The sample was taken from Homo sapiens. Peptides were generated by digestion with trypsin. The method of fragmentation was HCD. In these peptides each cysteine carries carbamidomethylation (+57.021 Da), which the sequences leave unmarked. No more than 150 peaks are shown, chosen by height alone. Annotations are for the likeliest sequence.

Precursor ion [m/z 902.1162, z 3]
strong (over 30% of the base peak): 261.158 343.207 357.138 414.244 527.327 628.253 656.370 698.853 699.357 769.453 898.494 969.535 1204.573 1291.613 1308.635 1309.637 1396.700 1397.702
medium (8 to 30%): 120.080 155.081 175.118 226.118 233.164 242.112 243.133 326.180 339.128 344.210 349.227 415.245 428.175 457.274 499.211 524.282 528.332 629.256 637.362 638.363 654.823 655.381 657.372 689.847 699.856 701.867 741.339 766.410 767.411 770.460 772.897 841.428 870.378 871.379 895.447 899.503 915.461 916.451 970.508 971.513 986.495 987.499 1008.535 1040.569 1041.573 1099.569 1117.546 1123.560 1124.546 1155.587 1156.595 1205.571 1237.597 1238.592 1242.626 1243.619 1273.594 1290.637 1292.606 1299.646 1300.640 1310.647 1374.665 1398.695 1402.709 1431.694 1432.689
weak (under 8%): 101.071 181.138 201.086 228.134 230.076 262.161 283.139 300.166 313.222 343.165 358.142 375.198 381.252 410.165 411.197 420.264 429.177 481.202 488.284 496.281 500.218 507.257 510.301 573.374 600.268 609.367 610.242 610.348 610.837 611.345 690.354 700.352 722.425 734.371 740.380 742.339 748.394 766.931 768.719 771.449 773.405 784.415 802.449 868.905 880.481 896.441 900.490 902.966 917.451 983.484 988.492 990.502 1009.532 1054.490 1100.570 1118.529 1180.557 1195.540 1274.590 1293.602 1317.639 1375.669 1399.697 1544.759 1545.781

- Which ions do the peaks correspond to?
  y1 (175.118) | y3 (343.207) | y4 (414.244) | y5 (527.327) | y6 (656.370) | y7 (769.453) | y8 (898.494) | y9 (969.535) | y10 (1040.569) | y11 (1155.587) | y12 (1242.626) | y13 (1299.646) | y14 (1396.700) | y14^2 (698.853) | y15^2 (734.371) | b4 (283.139) | b5 (411.197) | b6 (524.282) | b7 (637.362) | b8 (766.410) | b9 (895.447) | b10 (1008.535) | b11 (1123.560) | b12 (1237.597) | b13 (1308.635) | y3-NH3 (326.180) | y5-NH3 (510.301) | y6-H2O (638.363) | y8-H2O (880.481) | y14-H2O^2 (689.847) | b6-NH3 (507.257) | b8-H2O (748.394) | b13-H2O (1290.637) | b13-NH3 (1291.613) | a2 (101.071) | a6 (496.281) | a7 (609.367) | int. GP (155.081) | int. AE (201.086) | int. PQ (226.118) | int. DN (230.076) | int. PGS (242.112) | int. LE (243.133) | int. PGSD (357.138) | int. PGSDA (428.175) | int. PGSDAA (499.211) | y3+i (344.210) | int. PGSD+i (358.142) | y4+i (415.245) | int. PGSDA+i (429.177) | int. PGSDAA+i (500.218) | y5+i (528.332) | y6+i (657.372) | y14-H2O^2+i (690.354) | y14^2+i (699.357) | y14^2+2i (699.856) | y14^2+3i (700.352) | b8+i (767.411) | y7+i (770.460) | y8+i (899.503) | b10+i (1009.532) | y10+i (1041.573) | y11+i (1156.595) | b12+i (1238.592) | b13-NH3+i (1292.606) | b13-NH3+2i (1293.602) | y13+i (1300.640) | b13+i (1309.637) | b13+2i (1310.647) | y14+i (1397.702) | y14+2i (1398.695) | y14+3i (1399.697)

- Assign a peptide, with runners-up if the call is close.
  GAGPQLLEELDNAPGSDAAELELAPAR, very strong

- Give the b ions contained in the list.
  b4, b5, b6, b7, b8, b9, b10, b11, b12 and b13.

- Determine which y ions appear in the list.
  y1, y3, y4, y5, y6, y7, y8, y9, y10, y11, y12, y13, y14 and y15.

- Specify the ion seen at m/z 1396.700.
  mz=1396.700; ion=y14; description=the last 14 residues (PGSDAAELELAPAR), charge 1+